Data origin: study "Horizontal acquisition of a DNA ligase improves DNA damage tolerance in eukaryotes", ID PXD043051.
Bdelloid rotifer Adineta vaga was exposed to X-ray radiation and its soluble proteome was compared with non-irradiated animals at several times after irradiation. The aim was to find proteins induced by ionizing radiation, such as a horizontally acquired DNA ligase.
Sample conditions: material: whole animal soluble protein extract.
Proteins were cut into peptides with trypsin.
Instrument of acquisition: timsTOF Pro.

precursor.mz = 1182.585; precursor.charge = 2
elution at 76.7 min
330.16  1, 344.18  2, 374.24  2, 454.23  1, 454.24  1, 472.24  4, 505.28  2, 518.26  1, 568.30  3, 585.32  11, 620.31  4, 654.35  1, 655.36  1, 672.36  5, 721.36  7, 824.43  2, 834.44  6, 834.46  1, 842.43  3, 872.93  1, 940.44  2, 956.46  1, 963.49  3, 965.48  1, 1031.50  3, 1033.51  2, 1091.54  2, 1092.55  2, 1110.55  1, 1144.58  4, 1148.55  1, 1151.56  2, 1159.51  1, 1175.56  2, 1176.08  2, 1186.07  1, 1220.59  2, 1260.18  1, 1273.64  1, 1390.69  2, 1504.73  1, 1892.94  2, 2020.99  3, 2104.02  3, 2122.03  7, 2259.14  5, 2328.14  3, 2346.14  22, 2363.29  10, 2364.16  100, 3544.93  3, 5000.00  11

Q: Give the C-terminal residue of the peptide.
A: Lysine, written K.

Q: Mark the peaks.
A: {"b3": 344.18, "y3": 374.24, "b4-18": 454.23, "b4": 472.24, "y4": 505.28, "b5-17": 568.30, "b5": 585.32, "y5": 620.31, "b6-18": 654.35, "b6": 672.36, "y6": 721.36, "y7": 834.44, "b8-18": 842.43, "b9-18": 956.46, "y8": 963.49, "b10": 1031.50, "y9": 1091.54, "b11": 1144.58, "y10": 1220.59, "b12": 1273.64, "y12": 1390.69, "y13": 1504.73, "y17": 1892.94, "y18": 2020.99, "y19-18": 2104.02, "y19": 2122.03, "p": 2364.16}

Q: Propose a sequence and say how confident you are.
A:
* LETQLSSTNGIEQELTDMNLK (confidence 0.99)

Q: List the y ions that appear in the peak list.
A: y3, y4, y5, y6, y7, y8, y9, y10, y12, y13, y17, y18 and y19.

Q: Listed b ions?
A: b3, b4, b5, b6, b10, b11 and b12.

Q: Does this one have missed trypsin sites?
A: Zero missed sites.